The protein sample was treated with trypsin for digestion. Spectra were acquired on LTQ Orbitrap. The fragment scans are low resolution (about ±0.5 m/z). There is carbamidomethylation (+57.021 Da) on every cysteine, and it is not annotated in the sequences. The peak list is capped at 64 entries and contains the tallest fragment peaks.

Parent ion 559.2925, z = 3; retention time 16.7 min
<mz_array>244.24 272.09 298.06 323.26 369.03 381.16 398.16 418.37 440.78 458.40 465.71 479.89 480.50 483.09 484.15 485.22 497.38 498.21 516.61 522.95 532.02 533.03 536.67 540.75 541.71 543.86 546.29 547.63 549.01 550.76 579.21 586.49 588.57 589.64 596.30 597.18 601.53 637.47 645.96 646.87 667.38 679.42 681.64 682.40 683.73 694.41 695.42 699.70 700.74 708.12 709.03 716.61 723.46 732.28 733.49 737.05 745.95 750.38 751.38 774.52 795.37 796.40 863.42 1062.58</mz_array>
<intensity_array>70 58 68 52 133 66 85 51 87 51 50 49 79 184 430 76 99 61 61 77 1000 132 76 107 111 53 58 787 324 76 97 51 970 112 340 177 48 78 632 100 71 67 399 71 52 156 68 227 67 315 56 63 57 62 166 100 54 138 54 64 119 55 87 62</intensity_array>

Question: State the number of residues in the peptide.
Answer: Number of residues: 16.

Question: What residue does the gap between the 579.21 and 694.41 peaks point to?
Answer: The separation is 115.20, consistent with aspartate (D) at residue mass 115.03.

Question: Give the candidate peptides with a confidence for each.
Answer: QGEADIPGLTDVVHPK (confidence 99%)

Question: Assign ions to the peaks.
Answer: 244.24: y2 | 381.16: y3 | 579.21: y5 | 694.41: y6 | 795.37: y7 | 398.16: y7++ | 1062.58: y10 | 532.02: y10++ | 588.57: y11++ | 645.96: y12++ | 681.64: y13++ | 745.95: y14++ | 774.52: y15++ | 549.01: b11++ | 737.05: y14-H2O++ | 369.03: b4-NH3 | 484.15: b5-NH3 | 596.30: b6-H2O | 750.38: b8-H2O | 863.42: b9-H2O | 485.22: b5-NH3 M+1 | 597.18: b6-H2O M+1 | 695.42: y6 M+1 | 751.38: b8-H2O M+1 | 796.40: y7 M+1

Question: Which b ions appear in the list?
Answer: b11.

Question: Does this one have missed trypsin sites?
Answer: No missed cleavages.

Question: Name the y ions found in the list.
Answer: y2, y3, y5, y6, y7, y10, y11, y12, y13, y14 and y15.